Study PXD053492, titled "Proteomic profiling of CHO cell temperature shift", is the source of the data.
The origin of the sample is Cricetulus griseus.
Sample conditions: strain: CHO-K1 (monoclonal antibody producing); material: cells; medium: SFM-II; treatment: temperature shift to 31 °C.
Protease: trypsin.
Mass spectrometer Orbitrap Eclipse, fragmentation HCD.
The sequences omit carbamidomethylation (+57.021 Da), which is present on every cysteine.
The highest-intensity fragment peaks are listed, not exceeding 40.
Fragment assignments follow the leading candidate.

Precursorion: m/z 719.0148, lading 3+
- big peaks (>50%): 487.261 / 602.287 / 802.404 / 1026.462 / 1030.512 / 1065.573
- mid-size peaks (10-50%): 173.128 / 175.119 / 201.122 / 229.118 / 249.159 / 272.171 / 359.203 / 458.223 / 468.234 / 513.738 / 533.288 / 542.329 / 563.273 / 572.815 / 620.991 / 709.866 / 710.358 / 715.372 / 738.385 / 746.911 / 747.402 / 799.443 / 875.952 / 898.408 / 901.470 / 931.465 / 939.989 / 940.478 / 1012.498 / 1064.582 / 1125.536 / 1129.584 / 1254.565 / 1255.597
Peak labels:
175.12: y1+
272.17: y2+
359.20: y3+
487.26: y5+
602.29: y6+
715.37: y7+
802.40: y8+
901.47: y9+
1030.51: y10+
1129.58: y11+
738.39: b7+
898.41: b8+
1026.46: b9+
513.74: b9++
1125.54: b10+
563.27: b10++
1254.57: b11+
1012.50: y10-H2O+
173.13: int. SL-CO
201.12: int. SL
229.12: int. VE
Leading candidate: LLHTADSCQVEVSLDGASPR, almost certain
Mods: only the fixed ones | Chemical formula: C89H147N27O33S | Calculated mass: 2154.0375 Da | Precursor mass error: -6.9 ppm | Matched intensity: 58% | Bond coverage: 12 of 19 | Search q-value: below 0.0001 | Protein match: Glycosylated lysosomal membrane protein (Glmp, G3HG87) | Residues the ladder does not order: L1-S7, G16-A17